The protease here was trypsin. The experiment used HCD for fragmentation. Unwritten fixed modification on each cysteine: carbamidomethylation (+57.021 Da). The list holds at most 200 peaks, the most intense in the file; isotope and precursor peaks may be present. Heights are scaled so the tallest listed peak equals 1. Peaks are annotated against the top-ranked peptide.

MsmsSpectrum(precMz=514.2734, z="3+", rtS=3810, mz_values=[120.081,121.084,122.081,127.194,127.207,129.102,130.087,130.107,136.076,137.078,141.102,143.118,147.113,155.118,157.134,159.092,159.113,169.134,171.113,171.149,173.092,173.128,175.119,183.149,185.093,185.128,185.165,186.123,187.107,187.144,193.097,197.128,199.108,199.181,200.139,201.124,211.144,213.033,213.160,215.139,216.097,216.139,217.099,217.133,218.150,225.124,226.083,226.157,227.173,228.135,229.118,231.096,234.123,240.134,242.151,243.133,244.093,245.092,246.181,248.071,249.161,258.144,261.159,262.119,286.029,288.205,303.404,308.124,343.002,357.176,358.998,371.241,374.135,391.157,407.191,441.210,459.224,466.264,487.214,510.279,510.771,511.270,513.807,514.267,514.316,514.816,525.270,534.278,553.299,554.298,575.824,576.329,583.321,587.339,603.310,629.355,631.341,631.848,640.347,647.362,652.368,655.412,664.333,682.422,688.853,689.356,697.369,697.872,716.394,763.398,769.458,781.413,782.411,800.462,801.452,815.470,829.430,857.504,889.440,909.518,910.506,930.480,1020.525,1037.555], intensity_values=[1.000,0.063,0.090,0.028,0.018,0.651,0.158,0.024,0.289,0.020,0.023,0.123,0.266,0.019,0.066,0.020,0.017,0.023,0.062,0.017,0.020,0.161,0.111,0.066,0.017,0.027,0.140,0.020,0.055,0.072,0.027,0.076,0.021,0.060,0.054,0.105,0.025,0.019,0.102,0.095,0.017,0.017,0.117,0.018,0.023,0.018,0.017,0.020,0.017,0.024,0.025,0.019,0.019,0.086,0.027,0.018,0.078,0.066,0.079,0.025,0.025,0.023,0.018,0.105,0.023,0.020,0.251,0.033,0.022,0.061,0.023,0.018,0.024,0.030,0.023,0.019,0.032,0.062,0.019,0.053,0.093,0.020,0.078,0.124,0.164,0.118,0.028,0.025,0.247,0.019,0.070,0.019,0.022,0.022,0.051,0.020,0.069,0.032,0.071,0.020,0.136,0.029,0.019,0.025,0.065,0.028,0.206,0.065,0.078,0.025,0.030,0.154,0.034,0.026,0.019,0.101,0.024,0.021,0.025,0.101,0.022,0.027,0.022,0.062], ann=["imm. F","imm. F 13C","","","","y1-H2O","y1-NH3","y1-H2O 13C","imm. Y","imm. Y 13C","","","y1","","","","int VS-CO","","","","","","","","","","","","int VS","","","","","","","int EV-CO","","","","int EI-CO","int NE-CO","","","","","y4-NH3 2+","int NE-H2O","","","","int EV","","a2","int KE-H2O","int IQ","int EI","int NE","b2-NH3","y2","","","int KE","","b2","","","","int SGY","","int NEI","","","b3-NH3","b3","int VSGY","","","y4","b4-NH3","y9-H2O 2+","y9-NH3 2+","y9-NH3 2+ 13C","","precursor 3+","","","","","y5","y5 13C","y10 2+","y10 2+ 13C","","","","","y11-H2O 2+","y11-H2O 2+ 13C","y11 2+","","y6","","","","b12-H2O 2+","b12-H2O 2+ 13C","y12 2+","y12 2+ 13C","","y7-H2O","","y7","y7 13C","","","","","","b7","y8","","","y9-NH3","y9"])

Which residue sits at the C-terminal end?
It is lysine (K).

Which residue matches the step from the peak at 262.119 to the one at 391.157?
Spacing 129.038 -> glutamate (E), residue mass 129.043.

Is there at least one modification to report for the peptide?
None to report.

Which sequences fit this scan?
FNEIQKEVSGYVK
Estimated confidence: 0.99
Lower-ranked matches: none found

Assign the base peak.
m/z 120.081 corresponds to imm. F, i.e. the immonium ion of phenylalanine.

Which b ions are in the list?
b2, b3 and b7.

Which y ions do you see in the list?
y1, y2, y4, y5, y6, y7, y8, y9, y10, y11 and y12.

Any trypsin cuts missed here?
The count is 1, after K6.